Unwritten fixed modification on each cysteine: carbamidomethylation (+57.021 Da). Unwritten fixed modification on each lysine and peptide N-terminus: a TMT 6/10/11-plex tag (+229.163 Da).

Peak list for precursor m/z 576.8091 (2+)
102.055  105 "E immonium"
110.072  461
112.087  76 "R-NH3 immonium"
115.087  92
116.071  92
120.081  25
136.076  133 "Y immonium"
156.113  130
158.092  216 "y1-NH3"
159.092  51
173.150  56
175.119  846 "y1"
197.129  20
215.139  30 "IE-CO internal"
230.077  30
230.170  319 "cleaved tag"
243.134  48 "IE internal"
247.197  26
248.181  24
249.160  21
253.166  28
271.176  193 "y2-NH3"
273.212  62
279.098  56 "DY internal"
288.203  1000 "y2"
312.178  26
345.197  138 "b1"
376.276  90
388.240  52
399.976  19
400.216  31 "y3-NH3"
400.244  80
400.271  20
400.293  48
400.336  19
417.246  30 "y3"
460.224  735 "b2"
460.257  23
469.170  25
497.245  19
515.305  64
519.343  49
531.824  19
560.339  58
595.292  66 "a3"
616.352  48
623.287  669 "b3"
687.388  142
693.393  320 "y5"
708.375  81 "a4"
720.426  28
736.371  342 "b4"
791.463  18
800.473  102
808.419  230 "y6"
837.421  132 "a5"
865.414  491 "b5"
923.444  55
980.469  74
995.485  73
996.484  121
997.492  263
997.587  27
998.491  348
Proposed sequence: DDYIELR [firm, 99%]
Modified residues: only the fixed ones; Monoisotopic mass: 1151.6025 Da; Precursor error: +1.0 ppm; Matched intensity: 68%; Bonds covered: 6 of 6; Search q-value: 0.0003; Observed mass: 1151.604 Da

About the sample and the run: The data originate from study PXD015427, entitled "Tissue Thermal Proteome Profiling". The biological source of the sample is Rattus norvegicus. Proteins were subjected to digestion with trypsin. The fragmentation method was HCD, and the measurements were made on Q Exactive.